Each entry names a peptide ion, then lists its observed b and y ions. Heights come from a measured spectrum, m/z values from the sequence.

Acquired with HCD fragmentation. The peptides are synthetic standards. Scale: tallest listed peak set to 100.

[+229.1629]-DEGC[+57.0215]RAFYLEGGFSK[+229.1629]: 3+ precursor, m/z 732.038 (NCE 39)
(345.197 72.0) "b1+"
(376.276 79.0) "y1+"
(424.200 39.0) "b5++"
(459.719 9.0) "b6++"
(463.308 74.0) "y2+"
(474.240 32.0) "b2+"
(531.261 18.0) "b3+"
(533.253 23.0) "b7++"
(610.376 20.0) "y3+"
(614.785 34.0) "b8++"
(667.398 28.0) "y4+"
(671.327 17.0) "b9++"
(691.292 14.0) "b4+"
(724.419 100.0) "y5+"
(735.848 38.0) "b10++"
(752.411 3.0) "y11++"
(764.359 10.0) "b11++"
(792.869 22.0) "b12++"
(847.393 4.0) "b5+"
(853.462 51.0) "y6+"
(860.938 19.0) "y13++"
(866.404 8.0) "b13++"
(909.920 4.0) "b14++"
(925.459 23.0) "y14++"
(966.546 21.0) "y7+"
(1129.609 10.0) "y8+"
(1228.562 3.0) "b8+"
(1347.715 4.0) "y10+"
(1470.688 3.0) "b10+"

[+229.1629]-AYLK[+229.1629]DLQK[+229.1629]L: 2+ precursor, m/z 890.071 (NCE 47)
(301.207 100.0) "b1+"
(464.271 75.0) "b2+"
(467.810 1.0) "b4++"
(489.360 17.0) "y2+"
(525.323 8.0) "b5++"
(577.355 27.0) "b3+"
(617.418 13.0) "y3+"
(730.502 13.0) "y4+"
(845.529 5.0) "y5+"
(934.613 9.0) "b4+"
(1049.640 32.0) "b5+"
(1162.724 3.0) "b6+"
(1290.782 3.0) "b7+"

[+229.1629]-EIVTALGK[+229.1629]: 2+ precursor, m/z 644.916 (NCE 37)
(359.213 100.0) "b1+"
(376.276 21.0) "y1+"
(433.297 58.0) "y2+"
(472.297 75.0) "b2+"
(546.381 39.0) "y3+"
(571.365 55.0) "b3+"
(617.418 38.0) "y4+"
(672.413 40.0) "b4+"
(718.466 67.0) "y5+"
(743.450 44.0) "b5+"
(817.534 48.0) "y6+"
(856.534 28.0) "b6+"
(913.556 10.0) "b7+"
(930.619 30.0) "y7+"

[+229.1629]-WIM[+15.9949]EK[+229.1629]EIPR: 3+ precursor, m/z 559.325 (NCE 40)
(175.119 100.0) "y1+"
(272.172 95.2) "y2+"
(385.256 82.5) "y3+"
(416.250 96.8) "b1+"
(436.282 44.4) "y5++"
(500.803 23.8) "y6++"
(514.298 23.8) "y4+"
(529.334 60.3) "b2+"
(574.321 3.2) "y7++"
(581.838 9.5) "b5++"
(630.863 3.2) "y8++"
(646.360 22.2) "b6++"
(676.369 4.8) "b3+"
(702.902 3.2) "b7++"
(751.428 3.2) "b8++"
(805.412 1.6) "b4+"
(871.556 4.8) "y5+"
(1000.599 4.8) "y6+"

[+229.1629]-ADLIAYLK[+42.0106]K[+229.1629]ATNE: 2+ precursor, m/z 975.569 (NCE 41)
(301.207 13.0) "b1+"
(416.234 100.0) "b2+"
(529.318 46.0) "b3+"
(642.402 30.0) "b4+"
(713.440 29.0) "b5+"
(758.979 7.0) "b9++"
(791.446 9.0) "y5+"
(794.497 2.0) "b10++"
(876.503 17.0) "b6+"
(961.552 7.0) "y6+"
(989.587 8.0) "b7+"
(1074.636 3.0) "y7+"
(1159.692 4.0) "b8+"
(1237.699 2.0) "y8+"
(1308.736 3.0) "y9+"